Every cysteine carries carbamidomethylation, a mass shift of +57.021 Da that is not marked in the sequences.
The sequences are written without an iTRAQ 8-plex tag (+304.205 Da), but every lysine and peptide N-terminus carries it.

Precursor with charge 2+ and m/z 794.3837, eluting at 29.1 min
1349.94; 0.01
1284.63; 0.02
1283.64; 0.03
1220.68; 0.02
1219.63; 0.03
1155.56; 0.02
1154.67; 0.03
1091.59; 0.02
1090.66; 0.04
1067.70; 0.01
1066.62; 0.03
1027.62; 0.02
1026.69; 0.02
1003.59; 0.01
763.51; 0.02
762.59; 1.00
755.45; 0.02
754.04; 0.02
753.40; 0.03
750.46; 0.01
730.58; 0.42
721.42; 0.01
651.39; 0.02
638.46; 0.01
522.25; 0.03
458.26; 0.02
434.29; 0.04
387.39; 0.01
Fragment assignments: 522.25 [y4] | 1066.62 [b7] | 1067.70 [b7 M+1] | 1154.67 [y10] | 1155.56 [y10 M+1]
Proposed peptide: EGM(ox)SIVEAM(ox)ER 90%
Precursor mass error: -3.7 ppm; Intensity explained: 7%; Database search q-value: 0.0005; Measured neutral mass: 1586.753 Da

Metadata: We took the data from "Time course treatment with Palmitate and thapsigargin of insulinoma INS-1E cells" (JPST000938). This one is from Rattus rattus. Recorded for this sample: material: INS-1E insulinoma cells; strain: INS-1E. The enzyme used for digestion was trypsin. Instrument: LTQ Orbitrap Velos (fragmentation by CID). Expect fragment mass errors of up to 0.5 m/z.